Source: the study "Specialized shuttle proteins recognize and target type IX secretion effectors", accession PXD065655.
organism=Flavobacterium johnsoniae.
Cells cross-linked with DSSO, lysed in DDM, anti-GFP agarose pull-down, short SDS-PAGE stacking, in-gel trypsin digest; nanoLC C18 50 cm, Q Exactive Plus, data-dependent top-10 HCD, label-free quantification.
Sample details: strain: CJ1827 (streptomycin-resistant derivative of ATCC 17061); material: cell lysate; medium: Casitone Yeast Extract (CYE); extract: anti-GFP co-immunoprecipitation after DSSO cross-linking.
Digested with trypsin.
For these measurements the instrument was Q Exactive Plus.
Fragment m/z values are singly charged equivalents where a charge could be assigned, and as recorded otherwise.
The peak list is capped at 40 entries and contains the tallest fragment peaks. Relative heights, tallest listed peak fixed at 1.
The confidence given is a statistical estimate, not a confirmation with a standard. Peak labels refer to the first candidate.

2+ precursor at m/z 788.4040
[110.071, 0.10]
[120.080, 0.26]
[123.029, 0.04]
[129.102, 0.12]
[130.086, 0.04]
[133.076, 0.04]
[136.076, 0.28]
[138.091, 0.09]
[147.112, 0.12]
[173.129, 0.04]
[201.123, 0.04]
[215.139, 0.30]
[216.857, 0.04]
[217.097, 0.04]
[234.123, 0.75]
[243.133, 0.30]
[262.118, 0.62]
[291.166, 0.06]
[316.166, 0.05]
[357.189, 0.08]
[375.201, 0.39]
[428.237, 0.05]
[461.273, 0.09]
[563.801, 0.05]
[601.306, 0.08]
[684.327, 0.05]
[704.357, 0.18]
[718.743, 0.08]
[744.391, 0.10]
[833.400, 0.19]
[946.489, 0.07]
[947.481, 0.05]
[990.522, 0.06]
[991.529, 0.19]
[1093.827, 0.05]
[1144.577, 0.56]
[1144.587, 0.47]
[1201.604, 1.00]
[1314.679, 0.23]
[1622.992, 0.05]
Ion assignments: 147.112 y1 +K; 291.166 y3 +GS; 461.273 y5 +GL; 704.357 y7 +NE; 833.400 y8 +E; 946.489 y9 +L; 1144.587 y11 +PT; 1201.604 y12 +G; 601.306 y12++; 1314.679 y13 +L; 262.118 b2 +NF; 375.201 b3 +L; 129.102 y1-H2O; 130.086 y1-NH3; 357.189 b3-H2O; 234.123 a2; 215.139 internal TL; 243.133 internal LE; 120.080 F immonium
Best candidate: NFLGPTLENEGLGSK - near certain, 99%
Error: -0.4 ppm; Matched intensity: 72%; Cleavages seen: 9 of 14; Protein match: Glucosylceramidase (SAMN05444388_101371, A0A1M5GEM5); Residues: 257-271; Order not shown by the fragments: N1-F2, P5-T6, N9-E10, G11-L12, G13-S14